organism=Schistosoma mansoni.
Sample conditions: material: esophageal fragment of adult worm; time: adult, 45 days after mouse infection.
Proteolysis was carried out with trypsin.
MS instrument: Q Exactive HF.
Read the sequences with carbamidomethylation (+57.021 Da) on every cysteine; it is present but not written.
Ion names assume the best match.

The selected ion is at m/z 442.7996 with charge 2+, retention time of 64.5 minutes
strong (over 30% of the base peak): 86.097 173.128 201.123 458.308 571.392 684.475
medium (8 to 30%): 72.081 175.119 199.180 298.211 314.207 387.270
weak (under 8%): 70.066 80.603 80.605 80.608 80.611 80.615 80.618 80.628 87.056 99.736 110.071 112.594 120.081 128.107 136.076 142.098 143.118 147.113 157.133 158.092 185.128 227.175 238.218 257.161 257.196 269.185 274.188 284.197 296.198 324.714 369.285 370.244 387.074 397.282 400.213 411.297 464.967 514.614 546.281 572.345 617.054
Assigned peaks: y6+ = 684.475, y5+ = 571.392, a2+ = 173.128, imm. L/I = 86.097, y4+ = 458.308, b2+ = 201.123, y1+ = 175.119, int LL-CO = 199.180, y3+ = 387.270, b3+ = 314.207, int LLA = 298.211, imm. V = 72.081, int LL = 227.175, y2-NH3+ = 257.161, int LA = 185.128, y3-NH3+ = 370.244, y2+ = 274.188, int LALV = 397.282, y1-NH3+ = 158.092, int LA-CO = 157.133, b3-H2O+ = 296.198, int LLLA = 411.297, int ALV = 284.197
Plausible peptides: {"SLLLALVR": "secure, 99%"}
Modifications: none
Monoisotopic mass: 883.5855 Da
From protein: Annexin (G4VI62)
Protein positions: 321-328
Taxon: Schistosoma mansoni
Measured neutral mass: 883.585 Da
Residues whose order the peaks leave open: S1-L2